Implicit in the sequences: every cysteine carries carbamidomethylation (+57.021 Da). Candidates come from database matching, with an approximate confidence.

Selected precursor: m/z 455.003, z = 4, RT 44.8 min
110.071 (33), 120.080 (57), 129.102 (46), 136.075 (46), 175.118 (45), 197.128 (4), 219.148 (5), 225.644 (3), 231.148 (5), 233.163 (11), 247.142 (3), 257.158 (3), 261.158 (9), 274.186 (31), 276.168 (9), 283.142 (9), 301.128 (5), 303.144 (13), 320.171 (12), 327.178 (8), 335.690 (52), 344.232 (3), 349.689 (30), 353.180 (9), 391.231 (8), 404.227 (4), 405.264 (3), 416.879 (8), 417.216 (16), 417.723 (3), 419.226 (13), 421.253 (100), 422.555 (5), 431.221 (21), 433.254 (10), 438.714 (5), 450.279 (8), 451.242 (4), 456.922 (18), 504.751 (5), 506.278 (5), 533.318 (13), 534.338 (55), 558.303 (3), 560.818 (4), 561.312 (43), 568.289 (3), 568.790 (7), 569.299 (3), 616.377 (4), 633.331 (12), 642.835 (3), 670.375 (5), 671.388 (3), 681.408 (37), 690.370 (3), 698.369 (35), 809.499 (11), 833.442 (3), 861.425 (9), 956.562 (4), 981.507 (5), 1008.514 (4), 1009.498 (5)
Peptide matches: {"YRLQHYFKFLFVR": "99%"}
PTMs: none
Elemental formula: C91H129N23O17
Calculated monoisotopic mass: 1815.9937 Da
Matched intensity: 71%
Backbone bonds with an ion: 11 of 12
Source protein: Carbohydrate sulfotransferase 14 (CHST14, Q8NCH0)
Order not fixed by the main ion series: Y1-R2
Identified fragments: 110.071 [imm(H)], 120.080 [imm(F)], 136.075 [imm(Y)], 175.118 [y1], 219.148 [int. FV-CO], 233.163 [int. FL-CO], 247.142 [int. FV], 257.158 [y2-NH3], 261.158 [int. FL], 274.186 [y2], 276.168 [int. FK], 301.128 [int. HY], 303.144 [b2-NH3], 320.171 [b2], 349.689 [b5++], 404.227 [y3-NH3], 405.264 [a3], 421.253 [y3], 431.221 [b6++], 433.254 [b3], 504.751 [b7++], 533.318 [a4], 534.338 [y4], 561.312 [b4], 633.331 [b9-H2O++], 670.375 [a5], 681.408 [y5], 690.370 [b10-NH3++], 698.369 [b5], 809.499 [y6], 833.442 [a6], 861.425 [b6], 956.562 [y7]

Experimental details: Material from Homo sapiens was analysed. Protease used: trypsin. The fragments were produced by HCD.